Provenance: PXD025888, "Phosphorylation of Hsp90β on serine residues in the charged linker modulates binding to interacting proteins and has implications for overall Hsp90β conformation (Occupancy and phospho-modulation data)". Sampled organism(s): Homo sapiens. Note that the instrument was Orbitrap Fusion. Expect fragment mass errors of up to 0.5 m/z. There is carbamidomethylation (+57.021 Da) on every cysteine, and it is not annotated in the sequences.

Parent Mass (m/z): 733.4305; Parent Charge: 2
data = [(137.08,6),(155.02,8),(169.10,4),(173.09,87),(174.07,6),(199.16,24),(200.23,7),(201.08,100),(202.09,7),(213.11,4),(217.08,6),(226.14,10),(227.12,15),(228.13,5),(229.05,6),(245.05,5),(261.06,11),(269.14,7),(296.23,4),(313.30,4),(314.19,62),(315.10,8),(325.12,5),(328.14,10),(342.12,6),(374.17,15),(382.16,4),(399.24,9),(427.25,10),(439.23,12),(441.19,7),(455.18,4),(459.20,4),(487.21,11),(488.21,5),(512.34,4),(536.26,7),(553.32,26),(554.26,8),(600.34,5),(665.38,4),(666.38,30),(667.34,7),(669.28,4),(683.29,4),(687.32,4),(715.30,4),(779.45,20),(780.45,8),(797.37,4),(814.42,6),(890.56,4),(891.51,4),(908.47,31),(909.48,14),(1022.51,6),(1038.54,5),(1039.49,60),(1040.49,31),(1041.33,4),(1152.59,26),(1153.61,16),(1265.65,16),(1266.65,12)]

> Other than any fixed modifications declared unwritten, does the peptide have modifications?
Affirmative: a heavy SILAC label on K13.

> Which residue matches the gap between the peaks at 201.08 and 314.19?
Gap 113.11: leucine or isoleucine (L/I), residue mass 113.08.

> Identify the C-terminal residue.
Lysine, i.e. K.

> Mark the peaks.
y1 at 155.02, y2 at 226.14, y3 at 325.12, y4 at 439.23, y5 at 553.32, y6 at 666.38, y7 at 779.45, y8 at 908.47, y9 at 1039.49, y10 at 1152.59, y11 at 1265.65, b2 at 201.08, b3 at 314.19, b4 at 427.25, b6 at 687.32, y1-H2O at 137.08, y5-NH3 at 536.26, y8-H2O at 890.56, y9-NH3 at 1022.51, b3-H2O at 296.23, b6-H2O at 669.28, a2 at 173.09, a4 at 399.24, y5 M+1 at 554.26, y6 M+1 at 667.34, y7 M+1 at 780.45, y8 M+1 at 909.48, y9 M+1 at 1040.49, y10 M+1 at 1153.61, y11 M+1 at 1266.65

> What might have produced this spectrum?
TVLIMELINNVAK(+8.01)
Estimated confidence: secure

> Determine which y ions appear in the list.
y1, y2, y3, y4, y5, y6, y7, y8, y9, y10 and y11.